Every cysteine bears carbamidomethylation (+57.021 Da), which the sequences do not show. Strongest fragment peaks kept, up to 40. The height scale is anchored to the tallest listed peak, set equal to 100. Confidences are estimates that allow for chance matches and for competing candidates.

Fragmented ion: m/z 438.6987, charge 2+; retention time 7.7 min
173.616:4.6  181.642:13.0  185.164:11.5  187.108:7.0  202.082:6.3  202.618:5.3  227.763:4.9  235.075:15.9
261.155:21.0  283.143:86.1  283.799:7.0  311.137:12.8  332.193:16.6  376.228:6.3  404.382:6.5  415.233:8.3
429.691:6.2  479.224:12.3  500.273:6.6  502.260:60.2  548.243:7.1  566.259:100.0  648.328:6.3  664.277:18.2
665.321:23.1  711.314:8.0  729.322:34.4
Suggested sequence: FYSM[Oxidation]ANK, secure, 99%
Chemical formula: C39H57N9O12S
Precursor error: -2.2 ppm
Share of listed intensity explained: 78%
Backbone bonds with an ion: 5 of 6
Source protein: Protein disulfide-isomerase (PDI1, P17967)
Organism: Saccharomyces cerevisiae
Measured neutral mass: 875.383 Da
Cleavage: one end was not made by the enzyme
Assignments: int. SM[Oxidation] (235.08); y2 (261.16); a2 (283.14); b2 (311.14); y3 (332.19); precursor-H2O 2+ (429.69); y4 (479.22); y5-CH4SO (502.26); y5-H2O (548.24); y5 (566.26); y6-CH4SO (665.32); y6-H2O (711.31); y6 (729.32)

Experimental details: organism=Saccharomyces cerevisiae. Vacuole isolation from stationary-phase cells; digestion with the Preomics iST kit; label-free DDA on an Orbitrap Eclipse with FAIMS (-45/-65 V); Proteome Discoverer search against UniProt yeast, 1% FDR. Conditions of this sample: strain: BY4741; material: isolated vacuoles; genotype: vps35 deletion; time: stationary phase. The digest was prepared with trypsin. Data were collected with HCD fragmentation on Orbitrap Eclipse.